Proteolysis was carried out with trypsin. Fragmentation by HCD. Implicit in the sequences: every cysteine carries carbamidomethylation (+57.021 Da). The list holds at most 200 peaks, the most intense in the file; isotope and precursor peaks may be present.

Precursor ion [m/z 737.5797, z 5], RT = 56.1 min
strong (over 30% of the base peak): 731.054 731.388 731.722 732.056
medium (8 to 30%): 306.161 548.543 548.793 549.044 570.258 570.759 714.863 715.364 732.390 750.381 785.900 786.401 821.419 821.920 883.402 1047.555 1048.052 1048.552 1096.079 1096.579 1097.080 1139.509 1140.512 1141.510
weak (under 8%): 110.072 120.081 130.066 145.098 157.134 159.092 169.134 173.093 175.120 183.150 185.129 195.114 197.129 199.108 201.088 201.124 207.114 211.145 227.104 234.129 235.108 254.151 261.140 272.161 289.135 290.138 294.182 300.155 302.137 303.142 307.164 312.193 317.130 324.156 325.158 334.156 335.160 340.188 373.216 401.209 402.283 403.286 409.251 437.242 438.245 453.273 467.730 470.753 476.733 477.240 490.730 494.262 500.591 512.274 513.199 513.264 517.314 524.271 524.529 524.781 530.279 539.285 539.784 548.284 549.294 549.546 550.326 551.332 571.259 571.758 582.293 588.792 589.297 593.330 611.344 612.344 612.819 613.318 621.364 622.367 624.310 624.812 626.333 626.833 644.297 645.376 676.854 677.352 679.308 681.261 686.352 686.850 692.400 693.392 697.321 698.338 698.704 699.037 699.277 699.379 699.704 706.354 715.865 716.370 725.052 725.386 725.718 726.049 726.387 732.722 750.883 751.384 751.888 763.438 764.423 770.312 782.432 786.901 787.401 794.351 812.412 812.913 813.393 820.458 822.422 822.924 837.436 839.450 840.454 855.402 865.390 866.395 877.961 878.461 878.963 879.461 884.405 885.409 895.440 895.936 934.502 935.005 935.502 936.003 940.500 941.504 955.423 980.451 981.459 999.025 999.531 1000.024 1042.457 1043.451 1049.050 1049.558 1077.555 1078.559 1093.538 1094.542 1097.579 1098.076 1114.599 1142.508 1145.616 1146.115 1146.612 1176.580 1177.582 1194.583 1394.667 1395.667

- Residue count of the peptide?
  The peptide is 33 residues long.

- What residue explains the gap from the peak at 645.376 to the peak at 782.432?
  gap=137.056; residue=histidine (H); residue mass=137.059

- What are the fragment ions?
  [(110.072, "H immonium"), (120.081, "F immonium"), (145.098, "int(TA-28)"), (157.134, "a2"), (159.092, "W immonium"), (169.134, "int(VP-28)"), (173.093, "int(TA)"), (175.120, "y1"), (183.150, "int(PL-28)"), (185.129, "b2"), (195.114, "int(PP)"), (197.129, "int(VP)"), (199.108, "int(PE-28)"), (201.088, "int(AE)"), (207.114, "int(SF-28)"), (211.145, "int(PL)"), (227.104, "int(PE)"), (235.108, "int(SF)"), (254.151, "b3-18"), (272.161, "b3"), (294.182, "int(VPP)"), (300.155, "int(AEV)"), (302.137, "int(TAE)"), (303.142, "int(TAE) isotope"), (312.193, "int(PLT)"), (324.156, "int(PPE)"), (325.158, "int(PPE) isotope"), (340.188, "int(PEL)"), (402.283, "y3"), (403.286, "y3 isotope"), (437.242, "int(PPEL)"), (438.245, "int(PPEL) isotope"), (453.273, "int(PELL)"), (470.753, "y8^2+"), (500.591, "y13^3+"), (512.274, "int(PLTAE)"), (513.199, "int(SFYD)"), (517.314, "y4"), (524.271, "y14^3+"), (530.279, "y9-18^2+"), (539.285, "y9^2+"), (539.784, "y9^2+ isotope"), (550.326, "int(PPELL)"), (551.332, "int(PPELL) isotope"), (582.293, "b5"), (611.344, "int(PLTAEV)"), (612.344, "int(PLTAEV) isotope"), (612.819, "y10^2+"), (613.318, "y10^2+ isotope"), (621.364, "int(PPELLA)"), (622.367, "int(PPELLA) isotope"), (645.376, "y5"), (679.308, "b6-18"), (686.352, "y11^2+"), (686.850, "y11^2+ isotope"), (697.321, "b6"), (698.704, "y19^3+"), (699.037, "y19^3+ isotope"), (706.354, "y12-17^2+"), (714.863, "y12^2+"), (715.364, "y12^2+ isotope"), (715.865, "y12^2+ 2nd isotope"), (716.370, "y12^2+ 3rd isotope"), (731.054, "y20^3+"), (731.388, "y20^3+ isotope"), (731.722, "y20^3+ 2nd isotope"), (732.056, "y20^3+ 3rd isotope"), (750.381, "y13^2+"), (750.883, "y13^2+ isotope"), (751.384, "y13^2+ 2nd isotope"), (751.888, "y13^2+ 3rd isotope"), (764.423, "y6-18"), (782.432, "y6"), (785.900, "y14^2+"), (786.401, "y14^2+ isotope"), (786.901, "y14^2+ 2nd isotope"), (787.401, "y14^2+ 3rd isotope"), (812.412, "y15-18^2+"), (812.913, "y15-18^2+ isotope"), (821.419, "y15^2+"), (821.920, "y15^2+ isotope"), (822.422, "y15^2+ 2nd isotope"), (822.924, "y15^2+ 3rd isotope"), (839.450, "y7"), (840.454, "y7 isotope"), (855.402, "a7"), (865.390, "b7-18"), (866.395, "b7-18 isotope"), (877.961, "y16^2+"), (878.461, "y16^2+ isotope"), (878.963, "y16^2+ 2nd isotope"), (879.461, "y16^2+ 3rd isotope"), (883.402, "b7"), (884.405, "b7 isotope"), (885.409, "b7 2nd isotope"), (934.502, "y17^2+"), (935.005, "y17^2+ isotope"), (935.502, "y17^2+ 2nd isotope"), (936.003, "y17^2+ 3rd isotope"), (940.500, "y8"), (941.504, "y8 isotope"), (980.451, "b8"), (981.459, "b8 isotope"), (999.025, "y18^2+"), (999.531, "y18^2+ isotope"), (1047.555, "y19^2+"), (1048.052, "y19^2+ isotope"), (1048.552, "y19^2+ 2nd isotope"), (1049.050, "y19^2+ 3rd isotope"), (1077.555, "y9"), (1078.559, "y9 isotope"), (1093.538, "b9"), (1094.542, "b9 isotope"), (1096.079, "y20^2+"), (1096.579, "y20^2+ isotope"), (1097.080, "y20^2+ 2nd isotope"), (1097.579, "y20^2+ 3rd isotope"), (1145.616, "y21^2+"), (1146.115, "y21^2+ isotope"), (1146.612, "y21^2+ 2nd isotope"), (1176.580, "b10-18"), (1177.582, "b10-18 isotope"), (1194.583, "b10"), (1394.667, "b12"), (1395.667, "b12 isotope")]

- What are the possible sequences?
  1. LASFYDWPLTAEVPPELLAAAGFFHTGHQDKVR - 99%

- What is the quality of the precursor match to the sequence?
  The mass error is +1.3 ppm, as the calculated m/z is 737.5787.

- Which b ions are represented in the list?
  b2, b3, b5, b6, b7, b8, b9, b10 and b12.